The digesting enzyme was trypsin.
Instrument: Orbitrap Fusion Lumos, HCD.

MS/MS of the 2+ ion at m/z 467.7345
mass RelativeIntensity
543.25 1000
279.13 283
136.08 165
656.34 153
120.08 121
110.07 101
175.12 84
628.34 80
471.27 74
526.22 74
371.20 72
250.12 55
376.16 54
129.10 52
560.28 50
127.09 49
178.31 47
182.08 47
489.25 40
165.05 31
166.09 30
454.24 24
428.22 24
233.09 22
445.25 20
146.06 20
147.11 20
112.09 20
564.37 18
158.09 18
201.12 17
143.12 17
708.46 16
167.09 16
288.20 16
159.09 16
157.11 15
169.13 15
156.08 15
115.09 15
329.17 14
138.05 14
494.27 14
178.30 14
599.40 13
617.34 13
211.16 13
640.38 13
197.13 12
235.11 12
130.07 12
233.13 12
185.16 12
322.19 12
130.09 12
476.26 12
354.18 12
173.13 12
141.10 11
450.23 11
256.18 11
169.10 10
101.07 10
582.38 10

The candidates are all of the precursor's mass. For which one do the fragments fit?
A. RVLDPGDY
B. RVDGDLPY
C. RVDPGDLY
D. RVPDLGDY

Option B: RVDGDLPY. b and y ions with a match: 2 for A, 7 for B, 3 for C and 2 for D.

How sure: confident, 99%
Ion assignments: 182.08 y_1 | 279.13 y_2 | 256.18 b_2 | 371.20 b_3 | 428.22 b_4 | 543.25 b_5 | 656.34 b_6 | 354.18 b_3-NH3 | 526.22 b_5-NH3 | 628.34 a_6 | 112.09 imm R-NH3 | 136.08 imm Y